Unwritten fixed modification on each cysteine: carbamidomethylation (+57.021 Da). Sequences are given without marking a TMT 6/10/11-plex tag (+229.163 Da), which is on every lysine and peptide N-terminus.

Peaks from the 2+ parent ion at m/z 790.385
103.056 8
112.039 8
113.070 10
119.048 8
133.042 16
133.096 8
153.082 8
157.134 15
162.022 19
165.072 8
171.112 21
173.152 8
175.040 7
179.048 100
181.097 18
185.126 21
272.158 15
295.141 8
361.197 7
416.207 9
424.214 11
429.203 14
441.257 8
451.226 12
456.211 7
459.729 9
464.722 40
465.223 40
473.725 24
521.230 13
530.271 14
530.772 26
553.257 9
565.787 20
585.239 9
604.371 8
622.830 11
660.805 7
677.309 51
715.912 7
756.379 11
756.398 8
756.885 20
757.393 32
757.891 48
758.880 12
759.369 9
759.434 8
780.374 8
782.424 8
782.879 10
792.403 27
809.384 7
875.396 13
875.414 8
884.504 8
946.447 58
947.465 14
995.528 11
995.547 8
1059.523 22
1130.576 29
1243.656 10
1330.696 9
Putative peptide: DM(ox)ANPTALALSAC (0.99)
Mods: oxidation on M2
Elemental formula: C62[13C]4H111N16[15N]O23S2
Monoisotopic mass: 1578.7585 Da
Share of listed intensity explained: 32%
Source protein: Isocitrate dehydrogenase [NAD] subunit, mitochondrial (HaLaN_02763, A0A699YEN3)
Position in protein: 294-306
Precursor neutral mass: 1578.755 Da
Specificity: one end was not made by the enzyme
What each peak is: 179.048 y1, 521.230 y5, 677.309 b4, 875.414 b6, 946.447 b7, 1059.523 b8, 1130.576 b9, 1243.656 b10, 1330.696 b11, 995.528 b8-CH4SO, 272.158 int(ALS), 133.042 C(cam) immonium

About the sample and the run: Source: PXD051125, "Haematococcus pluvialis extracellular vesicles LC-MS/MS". Sample details: organism: Haematococcus pluvialis; material: extracellular vesicles from culture medium; treatment: high light (350 µmol/m2/s) and sodium acetate (45 mM) stress; extract: exosome protein extraction kit, tryptic peptides; method: TMT labelling, HPLC fractionation, LC-MS/MS. Proteolytic enzyme: trypsin.